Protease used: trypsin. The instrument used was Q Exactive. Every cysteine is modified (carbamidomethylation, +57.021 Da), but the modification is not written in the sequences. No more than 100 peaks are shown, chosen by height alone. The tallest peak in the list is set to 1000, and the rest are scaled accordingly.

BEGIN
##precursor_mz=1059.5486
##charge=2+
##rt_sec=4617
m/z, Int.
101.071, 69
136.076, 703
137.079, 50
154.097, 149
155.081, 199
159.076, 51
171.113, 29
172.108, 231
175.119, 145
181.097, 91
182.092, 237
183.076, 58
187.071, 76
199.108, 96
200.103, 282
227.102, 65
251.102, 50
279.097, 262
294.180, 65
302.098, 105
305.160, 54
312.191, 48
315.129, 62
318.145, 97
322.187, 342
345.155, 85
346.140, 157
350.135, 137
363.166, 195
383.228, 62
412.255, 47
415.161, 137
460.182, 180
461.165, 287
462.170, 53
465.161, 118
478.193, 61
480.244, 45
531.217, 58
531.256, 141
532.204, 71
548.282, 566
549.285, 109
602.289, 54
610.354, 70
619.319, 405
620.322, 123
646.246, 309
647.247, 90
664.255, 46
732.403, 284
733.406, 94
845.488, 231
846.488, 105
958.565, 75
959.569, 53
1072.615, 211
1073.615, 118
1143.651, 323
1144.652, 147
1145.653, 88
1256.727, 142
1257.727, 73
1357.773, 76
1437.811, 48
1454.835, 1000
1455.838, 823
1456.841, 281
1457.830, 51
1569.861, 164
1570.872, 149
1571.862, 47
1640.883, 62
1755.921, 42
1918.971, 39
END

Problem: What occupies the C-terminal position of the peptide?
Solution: Arginine (R)

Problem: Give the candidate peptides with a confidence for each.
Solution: QAYDADPTLANLLLAPEFR
Chance of being right: 99%

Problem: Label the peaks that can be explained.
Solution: 175.12 -> y1 | 322.19 -> y2 | 548.28 -> y4 | 619.32 -> y5 | 732.40 -> y6 | 845.49 -> y7 | 958.57 -> y8 | 1072.62 -> y9 | 1143.65 -> y10 | 1256.73 -> y11 | 1357.77 -> y12 | 1454.84 -> y13 | 1569.86 -> y14 | 1755.92 -> y16 | 200.10 -> b2 | 363.17 -> b3 | 478.19 -> b4 | 664.26 -> b6 | 305.16 -> y2-NH3 | 531.26 -> y4-NH3 | 602.29 -> y5-NH3 | 1437.81 -> y13-NH3 | 182.09 -> b2-H2O | 183.08 -> b2-NH3 | 345.16 -> b3-H2O | 346.14 -> b3-NH3 | 460.18 -> b4-H2O | 461.17 -> b4-NH3 | 531.22 -> b5-H2O | 532.20 -> b5-NH3 | 646.25 -> b6-H2O | 101.07 -> a1 | 172.11 -> a2 | 159.08 -> int(DA-CO) | 171.11 -> int(PT-CO) | 181.10 -> int(PT-H2O) | 187.07 -> int(DA) | 199.11 -> int(PT) | 227.10 -> int(PE) | 251.10 -> int(YD-CO) | 279.10 -> int(YD) | 294.18 -> int(PTL-H2O) | 302.10 -> int(DAD) | 312.19 -> int(PTL) | 350.14 -> int(AYD) | 383.23 -> int(PTLA) | 412.26 -> int(LANL) | 465.16 -> int(YDAD) | 610.35 -> int(PTLANL) | 136.08 -> imm Y | 137.08 -> imm Y 13C | 462.17 -> b4-NH3 13C | 549.29 -> y4 13C | 620.32 -> y5 13C | 647.25 -> b6-H2O 13C | 733.41 -> y6 13C | 846.49 -> y7 13C | 959.57 -> y8 13C | 1073.62 -> y9 13C | 1144.65 -> y10 13C | 1145.65 -> y10 13C2 | 1257.73 -> y11 13C | 1455.84 -> y13 13C | 1456.84 -> y13 13C2 | 1570.87 -> y14 13C

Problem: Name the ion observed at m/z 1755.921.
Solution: That's y16 at m/z 1755.921, in other words the last 16 residues (DADPTLANLLLAPEFR), charge 1+.

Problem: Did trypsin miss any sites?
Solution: Missed cleavages: none.